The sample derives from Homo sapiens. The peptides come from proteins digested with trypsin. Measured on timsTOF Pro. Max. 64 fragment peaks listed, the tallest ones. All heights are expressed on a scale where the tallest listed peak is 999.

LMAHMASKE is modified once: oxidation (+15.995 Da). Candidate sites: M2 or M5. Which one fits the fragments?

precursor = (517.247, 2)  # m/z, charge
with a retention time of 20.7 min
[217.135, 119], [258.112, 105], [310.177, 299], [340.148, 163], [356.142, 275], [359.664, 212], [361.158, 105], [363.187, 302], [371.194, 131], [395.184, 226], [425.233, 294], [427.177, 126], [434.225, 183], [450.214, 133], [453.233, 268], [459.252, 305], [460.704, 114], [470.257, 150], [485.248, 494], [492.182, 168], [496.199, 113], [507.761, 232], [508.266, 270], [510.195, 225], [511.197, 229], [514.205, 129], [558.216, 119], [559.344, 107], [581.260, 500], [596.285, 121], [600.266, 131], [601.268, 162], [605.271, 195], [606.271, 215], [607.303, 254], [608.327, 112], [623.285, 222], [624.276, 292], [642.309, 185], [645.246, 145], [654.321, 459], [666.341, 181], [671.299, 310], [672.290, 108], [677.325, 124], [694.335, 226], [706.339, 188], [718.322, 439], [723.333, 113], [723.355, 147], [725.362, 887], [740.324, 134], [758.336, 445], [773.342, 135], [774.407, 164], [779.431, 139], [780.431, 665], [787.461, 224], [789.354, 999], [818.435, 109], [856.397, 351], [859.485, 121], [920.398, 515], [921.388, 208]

Placement on M5 fits y5 at 581.260, y6 at 718.322 and y7 at 789.354; placement on M2 does not. Position of the modification: M5. Written out: LMAHM[Oxidation]ASKE.

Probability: 99%
Assigned peaks: 789.354 = y7; 725.362 = y7-CH4SO; 920.398 = y8; 581.260 = y5; 485.248 = precursor-CH4SO 2+; 654.321 = y6-CH4SO; 758.336 = b7; 718.322 = y6; 856.397 = y8-CH4SO; 671.299 = b6; 363.187 = y3; 425.233 = a4; 356.142 = int(AHM[Oxidation]); 453.233 = b4; 607.303 = b6-CH4SO; 694.335 = b7-CH4SO; 395.184 = y7 2+; 359.664 = y6 2+; 434.225 = y4; 740.324 = b7-H2O; 600.266 = b5; 427.177 = int(AHM[Oxidation]A); 217.135 = a2; 460.704 = y8 2+